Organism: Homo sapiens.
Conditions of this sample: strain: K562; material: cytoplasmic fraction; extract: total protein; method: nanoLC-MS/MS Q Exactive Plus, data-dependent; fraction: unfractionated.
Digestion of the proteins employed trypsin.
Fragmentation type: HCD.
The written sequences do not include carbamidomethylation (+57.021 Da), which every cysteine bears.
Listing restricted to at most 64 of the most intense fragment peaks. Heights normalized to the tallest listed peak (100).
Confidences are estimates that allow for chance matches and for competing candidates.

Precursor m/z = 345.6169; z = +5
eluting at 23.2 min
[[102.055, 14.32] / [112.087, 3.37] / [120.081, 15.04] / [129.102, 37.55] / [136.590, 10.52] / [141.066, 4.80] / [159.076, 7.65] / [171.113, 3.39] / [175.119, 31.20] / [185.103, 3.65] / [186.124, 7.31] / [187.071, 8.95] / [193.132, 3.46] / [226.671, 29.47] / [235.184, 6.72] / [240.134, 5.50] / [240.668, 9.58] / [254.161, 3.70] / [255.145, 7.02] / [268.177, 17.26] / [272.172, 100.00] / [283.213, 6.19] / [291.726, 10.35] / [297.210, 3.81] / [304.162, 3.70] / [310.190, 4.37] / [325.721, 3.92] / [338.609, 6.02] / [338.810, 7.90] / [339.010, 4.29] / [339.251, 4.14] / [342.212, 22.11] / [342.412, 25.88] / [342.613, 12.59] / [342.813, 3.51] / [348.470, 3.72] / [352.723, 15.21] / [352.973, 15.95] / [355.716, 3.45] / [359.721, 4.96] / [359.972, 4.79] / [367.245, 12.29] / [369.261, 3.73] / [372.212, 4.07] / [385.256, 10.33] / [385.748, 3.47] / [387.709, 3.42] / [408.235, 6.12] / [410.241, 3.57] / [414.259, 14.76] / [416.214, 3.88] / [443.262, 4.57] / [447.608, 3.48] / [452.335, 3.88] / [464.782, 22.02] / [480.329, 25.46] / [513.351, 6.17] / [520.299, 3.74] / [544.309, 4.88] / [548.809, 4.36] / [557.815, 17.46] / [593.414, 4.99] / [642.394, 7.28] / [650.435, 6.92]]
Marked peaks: 175.119 [y1 +R] | 272.172 [y2 +P] | 136.590 [y2^2] | 385.256 [y3 +L] | 193.132 [y3^2] | 513.351 [y4 +K] | 642.394 [y5 +E] | 385.748 [y6^2 +K] | 414.259 [y7^2 +G] | 464.782 [y8^2 +T] | 310.190 [y8^3] | 557.815 [y10^2 +GE] | 372.212 [y10^3] | 254.161 [y2-H2O] | 255.145 [y2-NH3] | 520.299 [y9-H2O^2] | 548.809 [y10-H2O^2] | 268.177 [b2-NH3] | 367.245 [b3-NH3] | 480.329 [b4-NH3] | 240.668 [b4-NH3^2] | 593.414 [b5-NH3] | 297.210 [b5-NH3^2] | 650.435 [b6-NH3] | 325.721 [b6-NH3^2] | 342.212 [precursor-NH3^5] | 141.066 [internal TG-H2O] | 159.076 [internal TG] | 171.113 [internal LG] | 186.124 [internal GK] | 187.071 [internal GE] | 369.261 [internal RVL] | 416.214 [internal ETGK] | 443.262 [internal GKEK] | 102.055 [Imm-E] | 112.087 [Imm-R-NH3] | 342.412 [precursor-NH3^5 isotope] | 342.613 [precursor-NH3^5 2nd isotope] | 342.813 [precursor-NH3^5 3rd isotope]
ID: KRVLLGETGKEKLPR (confidence 99%)
PTMs: none
Chemical formula: C76H138N24O21
Calculated mass: 1723.0468 Da
Species: Homo sapiens
Observed mass: 1723.048 Da
Order not shown by the fragments: K1-L5, G6-E7